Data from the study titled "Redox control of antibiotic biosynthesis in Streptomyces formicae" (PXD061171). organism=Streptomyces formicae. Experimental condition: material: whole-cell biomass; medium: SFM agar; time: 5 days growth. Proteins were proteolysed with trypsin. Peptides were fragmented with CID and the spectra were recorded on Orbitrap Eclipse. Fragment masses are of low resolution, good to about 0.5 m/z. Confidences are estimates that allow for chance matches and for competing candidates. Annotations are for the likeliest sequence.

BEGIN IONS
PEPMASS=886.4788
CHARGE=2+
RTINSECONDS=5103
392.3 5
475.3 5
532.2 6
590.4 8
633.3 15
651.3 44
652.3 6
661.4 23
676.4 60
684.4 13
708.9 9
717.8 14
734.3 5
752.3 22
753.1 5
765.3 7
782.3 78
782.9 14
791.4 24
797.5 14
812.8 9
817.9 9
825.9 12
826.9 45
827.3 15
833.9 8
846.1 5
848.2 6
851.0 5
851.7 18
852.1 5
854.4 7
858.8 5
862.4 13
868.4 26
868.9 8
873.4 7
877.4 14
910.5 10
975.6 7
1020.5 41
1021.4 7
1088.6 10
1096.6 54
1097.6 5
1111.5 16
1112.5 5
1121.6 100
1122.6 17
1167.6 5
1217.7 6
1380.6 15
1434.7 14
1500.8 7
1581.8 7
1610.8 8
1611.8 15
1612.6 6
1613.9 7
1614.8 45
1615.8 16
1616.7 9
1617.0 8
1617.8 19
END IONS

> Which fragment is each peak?
b1 (392.3); y6 (676.4); b3 (684.4); y7 (791.4); b4 (797.5); y8 (862.4); p-H2O++ (877.4); b5 (910.5); y9 (975.6); y10 (1088.6); b7 (1096.6); b7 isotope (1097.6); b8 (1167.6); y11 (1217.7); y12 (1380.6); b11 (1500.8)

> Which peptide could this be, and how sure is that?
1. (tmtpro)-SYELIADAYGLPR, probability 0.99

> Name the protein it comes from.
Putative LuxAB-like protein (Oxygenase) (KY5_2964c, A0A291Q8M7), residues 363 to 375.

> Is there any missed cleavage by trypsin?
The peptide contains none.